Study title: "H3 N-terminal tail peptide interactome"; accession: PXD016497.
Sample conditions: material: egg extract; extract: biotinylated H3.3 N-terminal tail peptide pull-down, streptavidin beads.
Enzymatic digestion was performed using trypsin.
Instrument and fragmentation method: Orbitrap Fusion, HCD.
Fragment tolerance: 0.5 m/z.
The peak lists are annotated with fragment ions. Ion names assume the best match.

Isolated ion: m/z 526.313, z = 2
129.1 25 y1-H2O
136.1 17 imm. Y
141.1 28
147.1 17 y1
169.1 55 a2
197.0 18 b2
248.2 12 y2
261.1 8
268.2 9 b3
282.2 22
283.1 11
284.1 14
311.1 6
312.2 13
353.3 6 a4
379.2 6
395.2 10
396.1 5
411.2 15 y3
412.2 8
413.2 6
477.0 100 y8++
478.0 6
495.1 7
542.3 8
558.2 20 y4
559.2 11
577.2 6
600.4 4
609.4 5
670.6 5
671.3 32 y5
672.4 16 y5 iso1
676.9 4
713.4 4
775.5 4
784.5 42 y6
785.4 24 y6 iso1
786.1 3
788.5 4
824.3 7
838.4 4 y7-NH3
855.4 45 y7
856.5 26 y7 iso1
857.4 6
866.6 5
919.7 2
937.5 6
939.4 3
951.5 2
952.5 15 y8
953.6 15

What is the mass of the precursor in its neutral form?
Neutral mass = 2 × (m/z − 1.00728) = 1050.611 Da.

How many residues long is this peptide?
Peptide length = 9 residues.

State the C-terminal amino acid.
It is lysine (K).

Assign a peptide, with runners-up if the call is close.
VPAILFYTK (confidence 99%)

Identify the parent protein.
PAN2-PAN3 deadenylation complex catalytic subunit PAN2 (PAN2, A0A974DIV0), residues 913 to 921.

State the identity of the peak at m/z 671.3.
m/z 671.3 = y5; the last 5 residues (LFYTK), charge 1+.